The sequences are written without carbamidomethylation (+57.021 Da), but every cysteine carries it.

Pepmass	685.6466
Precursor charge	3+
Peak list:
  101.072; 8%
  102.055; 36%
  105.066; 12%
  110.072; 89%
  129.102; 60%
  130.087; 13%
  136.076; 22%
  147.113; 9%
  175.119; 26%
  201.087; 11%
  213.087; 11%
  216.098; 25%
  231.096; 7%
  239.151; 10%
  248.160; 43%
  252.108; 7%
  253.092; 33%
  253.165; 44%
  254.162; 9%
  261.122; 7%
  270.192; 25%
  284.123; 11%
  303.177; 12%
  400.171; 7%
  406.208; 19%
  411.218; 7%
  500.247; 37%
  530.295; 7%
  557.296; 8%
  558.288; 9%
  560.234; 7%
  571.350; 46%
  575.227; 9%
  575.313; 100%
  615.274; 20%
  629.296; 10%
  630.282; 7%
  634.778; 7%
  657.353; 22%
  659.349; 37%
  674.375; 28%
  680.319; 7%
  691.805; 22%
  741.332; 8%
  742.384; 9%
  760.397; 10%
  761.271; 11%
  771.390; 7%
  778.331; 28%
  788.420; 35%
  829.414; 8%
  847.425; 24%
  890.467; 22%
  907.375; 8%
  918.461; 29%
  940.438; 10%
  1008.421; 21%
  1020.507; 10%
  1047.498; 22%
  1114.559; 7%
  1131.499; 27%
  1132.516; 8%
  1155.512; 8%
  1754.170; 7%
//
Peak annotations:
m/z 147.113: y1 +K
m/z 248.160: y2 +T
m/z 500.247: y4 +HD
m/z 615.274: y5 +D
m/z 778.331: y6 +Y
m/z 907.375: y7 +E
m/z 1008.421: y8 +T
m/z 270.192: b2 +LR
m/z 659.349: b5 +PYE
m/z 760.397: b6 +T
m/z 847.425: b7 +S
m/z 918.461: b8 +A
m/z 1047.498: b9 +E
m/z 129.102: y1-H2O
m/z 130.087: y1-NH3
m/z 560.234: y9-H2O++
m/z 253.165: b2-NH3
m/z 175.119: b3-H2O++
m/z 742.384: b6-H2O
m/z 829.414: b7-H2O
m/z 890.467: a8
m/z 201.087: int AE
m/z 213.087: int ET-H2O
m/z 231.096: int ET
m/z 253.092: int DH
m/z 254.162: int RP
m/z 261.122: int PY
m/z 102.055: immonium E
m/z 110.072: immonium H
m/z 136.076: immonium Y
Assignment: LRPYETSAETEYDHDTK 0.99
Modified residues: none; Molecular formula: C88H131N23O34; Backbone bonds with an ion: 12 of 16; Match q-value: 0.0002; Protein: Uncharacterized protein (NCU06446, Q7RYX1); Protein's organism: Neurospora crassa; Measured neutral mass: 2053.918 Da; Order not fixed by the main ion series: L1-R2, P3-E5, H14-D15

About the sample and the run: Sample organism: Neurospora crassa. Conditions of this sample: strain: FGSC 2489; genotype: wild type; medium: Vogel's salts, pre-grown on 2% sucrose; treatment: glucomannodextrins; dose: 2 mM; time: 2 minute. enzyme=trypsin. These spectra were measured on Q Exactive.